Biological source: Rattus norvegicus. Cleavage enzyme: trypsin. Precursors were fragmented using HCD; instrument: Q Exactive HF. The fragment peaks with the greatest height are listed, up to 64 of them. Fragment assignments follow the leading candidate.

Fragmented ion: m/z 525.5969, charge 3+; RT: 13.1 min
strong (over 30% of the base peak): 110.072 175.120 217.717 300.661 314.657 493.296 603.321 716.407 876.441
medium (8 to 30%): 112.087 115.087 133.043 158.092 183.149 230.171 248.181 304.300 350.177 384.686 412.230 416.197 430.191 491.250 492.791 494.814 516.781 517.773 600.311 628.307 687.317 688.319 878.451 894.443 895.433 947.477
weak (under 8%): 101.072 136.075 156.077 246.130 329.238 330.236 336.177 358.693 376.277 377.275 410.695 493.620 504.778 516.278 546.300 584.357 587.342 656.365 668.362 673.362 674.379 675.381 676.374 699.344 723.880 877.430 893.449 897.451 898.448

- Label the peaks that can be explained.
  175.12,y1 +R
546.30,y5
603.32,y6 +G
716.41,y7 +I
876.44,y8 +C[Carbamidomethyl]
947.48,y9 +A
491.25,b2 +[TMT6plex]-TC[Carbamidomethyl]
628.31,b3 +H
314.66,b3++
699.34,b4 +A
350.18,b4++
430.19,b5++ +C[Carbamidomethyl]
158.09,y1-NH3
600.31,a3
110.07,imm(H)
112.09,imm(R-NH3)
133.04,imm(C(cam))
230.17,cleaved tag

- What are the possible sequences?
  [TMT6plex]-TC[Carbamidomethyl]HAC[Carbamidomethyl]IGGTNVR
Reliability: 99%